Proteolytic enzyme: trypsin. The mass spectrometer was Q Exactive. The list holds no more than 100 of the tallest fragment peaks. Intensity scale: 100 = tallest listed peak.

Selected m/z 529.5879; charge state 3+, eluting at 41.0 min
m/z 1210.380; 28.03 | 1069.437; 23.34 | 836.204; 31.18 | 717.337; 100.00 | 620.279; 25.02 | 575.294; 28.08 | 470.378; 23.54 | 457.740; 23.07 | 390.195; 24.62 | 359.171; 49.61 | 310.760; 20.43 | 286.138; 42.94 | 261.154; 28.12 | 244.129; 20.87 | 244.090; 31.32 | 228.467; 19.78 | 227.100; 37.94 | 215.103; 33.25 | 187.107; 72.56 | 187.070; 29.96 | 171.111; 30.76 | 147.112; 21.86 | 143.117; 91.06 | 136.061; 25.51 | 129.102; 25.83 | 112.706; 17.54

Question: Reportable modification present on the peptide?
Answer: None to report.

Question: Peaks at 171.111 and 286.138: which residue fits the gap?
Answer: Gap: 115.027 | Match: aspartate (D) | Residue mass: 115.027

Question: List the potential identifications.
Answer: AVDVEGGELPETENK - 99%

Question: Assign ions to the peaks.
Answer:
| m/z | ion |
|---|---|
| 717.337 | y6 |
| 143.117 | a2 |
| 187.107 | internal VD-CO |
| 359.171 | y6++ |
| 286.138 | b3 |
| 227.100 | internal PE |
| 215.103 | internal VD |
| 244.090 | internal EN |
| 171.111 | b2 |
| 187.070 | internal EG |
| 261.154 | y2 |
| 129.102 | y1-H2O |
| 620.279 | y5 |
| 390.195 | y3 |
| 147.112 | y1 |
| 244.129 | y2-NH3 |